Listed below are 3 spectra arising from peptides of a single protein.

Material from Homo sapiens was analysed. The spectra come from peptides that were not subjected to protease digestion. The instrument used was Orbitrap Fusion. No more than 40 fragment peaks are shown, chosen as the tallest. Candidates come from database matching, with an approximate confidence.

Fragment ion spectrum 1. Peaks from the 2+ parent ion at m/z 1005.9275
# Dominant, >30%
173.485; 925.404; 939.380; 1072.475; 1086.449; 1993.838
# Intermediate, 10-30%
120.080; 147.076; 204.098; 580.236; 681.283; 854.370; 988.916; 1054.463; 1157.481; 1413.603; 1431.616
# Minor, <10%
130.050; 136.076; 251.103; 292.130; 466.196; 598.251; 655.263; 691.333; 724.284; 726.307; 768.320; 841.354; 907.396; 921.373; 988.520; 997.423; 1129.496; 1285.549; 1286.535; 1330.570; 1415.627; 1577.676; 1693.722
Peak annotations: 147.076: y1; 204.098: y2; 466.196: y4; 580.236: y6; 681.283: y7; 768.320: y8; 939.380: y10; 1086.449: y11; 1157.481: y12; 1285.549: y13; 1413.603: y14; 598.251: b5; 726.307: b6; 854.370: b7; 925.404: b8; 1072.475: b9; 1129.496: b10; 1330.570: b12; 1431.616: b13; 130.050: y1-NH3; 921.373: y10-H2O; 907.396: b8-H2O; 1054.463: b9-H2O; 997.423: parent-NH3^2+; 292.130: int(YQ); 120.080: imm. F; 136.076: imm. Y
Ranked matches:
1) ATFDYQQAFGNSTGGFDGQ 0.99

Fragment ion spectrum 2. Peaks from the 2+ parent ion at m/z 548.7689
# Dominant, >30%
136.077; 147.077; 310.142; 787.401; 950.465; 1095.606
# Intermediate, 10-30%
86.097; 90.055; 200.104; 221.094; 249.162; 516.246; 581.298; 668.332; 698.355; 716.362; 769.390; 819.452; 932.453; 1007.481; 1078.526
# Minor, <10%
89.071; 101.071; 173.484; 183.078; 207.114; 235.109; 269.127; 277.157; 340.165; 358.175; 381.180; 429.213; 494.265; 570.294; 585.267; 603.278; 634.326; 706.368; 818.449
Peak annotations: 90.055: y1; 147.077: y2; 310.142: y3; 381.180: y4; 494.265: y5; 581.298: y6; 668.332: y7; 200.104: b2; 358.175: b4; 429.213: b5; 516.246: b6; 603.278: b7; 716.362: b8; 787.401: b9; 950.465: b10; 1007.481: b11; 183.078: b2-NH3; 269.127: b3-H2O; 340.165: b4-H2O; 585.267: b7-H2O; 698.355: b8-H2O; 769.390: b9-H2O; 932.453: b10-H2O; 207.114: int(AY-CO); 221.094: int(YG); 235.109: int(AY); 86.097: imm. L/I; 101.071: imm. Q; 136.077: imm. Y
Ranked matches:
1) AQSAASSLAYGA 0.99

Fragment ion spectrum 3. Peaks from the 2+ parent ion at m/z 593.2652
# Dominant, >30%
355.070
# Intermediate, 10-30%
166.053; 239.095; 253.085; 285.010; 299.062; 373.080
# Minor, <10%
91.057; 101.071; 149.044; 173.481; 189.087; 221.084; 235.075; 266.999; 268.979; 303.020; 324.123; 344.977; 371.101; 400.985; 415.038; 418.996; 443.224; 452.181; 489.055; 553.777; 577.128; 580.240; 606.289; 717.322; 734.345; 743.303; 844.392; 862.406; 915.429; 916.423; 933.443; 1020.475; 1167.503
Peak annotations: 166.053: y1; 253.085: y2; 324.123: y3; 452.181: y4; 580.240: y6; 743.303: y7; 443.224: b4; 606.289: b5; 734.345: b7; 862.406: b8; 933.443: b9; 1020.475: b10; 189.087: y2-CH4SO; 235.075: y2-H2O; 717.322: b7-NH3; 844.392: b8-H2O; 915.429: b9-H2O; 916.423: b9-NH3; 101.071: a1
Ranked matches:
1) QLNSYGAQASM[Oxidation] 0.99

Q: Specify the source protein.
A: RNA-binding protein 14 (RBM14, Q96PK6).

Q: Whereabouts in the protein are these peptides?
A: ATFDYQQAFGNSTGGFDGQ (183-201), AQSAASSLAYGA (386-397), QLNSYGAQASM (470-480).

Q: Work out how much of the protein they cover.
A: 42 of its 669 residues (6%).